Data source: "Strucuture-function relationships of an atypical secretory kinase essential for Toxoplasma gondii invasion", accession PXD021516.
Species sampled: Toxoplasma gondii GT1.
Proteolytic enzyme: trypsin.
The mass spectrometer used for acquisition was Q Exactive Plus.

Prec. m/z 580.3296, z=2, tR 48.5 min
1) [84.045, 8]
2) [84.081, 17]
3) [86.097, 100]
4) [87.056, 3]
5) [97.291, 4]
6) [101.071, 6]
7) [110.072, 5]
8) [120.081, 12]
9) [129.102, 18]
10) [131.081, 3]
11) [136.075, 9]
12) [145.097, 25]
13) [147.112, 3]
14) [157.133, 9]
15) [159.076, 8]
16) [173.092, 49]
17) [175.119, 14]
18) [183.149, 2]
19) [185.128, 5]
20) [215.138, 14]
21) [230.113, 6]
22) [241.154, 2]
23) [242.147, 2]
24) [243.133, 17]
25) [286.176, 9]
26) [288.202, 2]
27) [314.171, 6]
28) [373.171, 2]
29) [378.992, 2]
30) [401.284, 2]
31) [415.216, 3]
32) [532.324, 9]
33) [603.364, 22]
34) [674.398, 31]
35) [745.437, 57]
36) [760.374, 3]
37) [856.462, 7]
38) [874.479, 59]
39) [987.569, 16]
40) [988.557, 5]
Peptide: TAIEAAAMLLR, 0.99
Modifications: none; Error: +1.4 ppm; Backbone bonds with an ion: 9 of 10; Source protein: T-complex protein 1 subunit gamma (TGGT1_205440, A0A125YIY0); Protein positions: 513-523; Measured neutral mass: 1158.645 Da; Residues the ladder does not order: T1-A2
Fragment matches: 84.045: immonium E-18 | 86.097: immonium L/I | 145.097: a2 | 157.133: internal AI-28 | 173.092: b2 | 175.119: y1 | 185.128: internal AI | 215.138: internal IE-28 | 243.133: internal IE | 286.176: b3 | 288.202: y2 | 314.171: internal AIE | 401.284: y3 | 415.216: b4 | 532.324: y4 | 603.364: y5 | 674.398: y6 | 745.437: y7 | 856.462: y8-18 | 874.479: y8 | 987.569: y9